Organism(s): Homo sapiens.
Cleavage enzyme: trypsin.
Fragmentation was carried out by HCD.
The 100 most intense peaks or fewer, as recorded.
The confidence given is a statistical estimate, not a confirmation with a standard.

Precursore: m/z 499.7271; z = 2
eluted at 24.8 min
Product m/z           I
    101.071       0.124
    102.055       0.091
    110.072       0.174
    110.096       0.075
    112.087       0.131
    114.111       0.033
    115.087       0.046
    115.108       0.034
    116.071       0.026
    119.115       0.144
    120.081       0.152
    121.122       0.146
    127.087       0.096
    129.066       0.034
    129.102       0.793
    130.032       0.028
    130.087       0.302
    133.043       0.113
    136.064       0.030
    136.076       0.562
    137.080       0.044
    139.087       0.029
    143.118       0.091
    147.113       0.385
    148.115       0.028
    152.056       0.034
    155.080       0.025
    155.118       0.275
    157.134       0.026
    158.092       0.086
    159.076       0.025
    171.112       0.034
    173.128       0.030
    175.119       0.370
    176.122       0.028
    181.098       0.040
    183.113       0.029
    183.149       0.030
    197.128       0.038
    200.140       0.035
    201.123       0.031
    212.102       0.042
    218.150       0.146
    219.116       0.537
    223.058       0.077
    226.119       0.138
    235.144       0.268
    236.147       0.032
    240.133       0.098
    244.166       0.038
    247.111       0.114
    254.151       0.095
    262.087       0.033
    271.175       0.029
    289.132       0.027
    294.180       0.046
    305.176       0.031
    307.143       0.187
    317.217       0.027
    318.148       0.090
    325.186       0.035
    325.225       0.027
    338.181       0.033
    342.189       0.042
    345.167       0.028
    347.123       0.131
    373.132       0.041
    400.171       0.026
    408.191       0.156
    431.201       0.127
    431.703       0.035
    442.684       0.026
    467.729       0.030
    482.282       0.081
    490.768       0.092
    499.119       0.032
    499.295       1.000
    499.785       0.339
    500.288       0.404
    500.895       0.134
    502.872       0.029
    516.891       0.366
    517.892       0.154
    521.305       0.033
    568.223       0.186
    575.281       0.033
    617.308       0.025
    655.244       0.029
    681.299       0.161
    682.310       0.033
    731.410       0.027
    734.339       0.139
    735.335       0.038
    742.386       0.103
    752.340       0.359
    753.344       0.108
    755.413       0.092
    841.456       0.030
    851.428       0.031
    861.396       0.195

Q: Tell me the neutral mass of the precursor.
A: In daltons, 997.440, from (m/z − 1.00728) × 2.

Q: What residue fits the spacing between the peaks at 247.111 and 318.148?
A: The gap amounts to 71.037; the matching residue is alanine (A) at residue mass 71.037.

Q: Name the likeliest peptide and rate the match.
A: M[Oxidation]VALC[Carbamidomethyl]TC[Carbamidomethyl]K (0.99)

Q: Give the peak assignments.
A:
mz,ion
129.102,y1-H2O
130.087,y1-NH3
133.043,imm(C(cam))
147.113,y1
148.115,y1 isotope
183.113,b2-CH4SO
219.116,a2
247.111,b2
254.151,b3-CH4SO
289.132,y2-H2O
307.143,y2
318.148,b3
408.191,y3
467.729,prec-CH4SO 2+
568.223,y4
681.299,y5
734.339,y6-H2O
752.340,y6
753.344,y6 isotope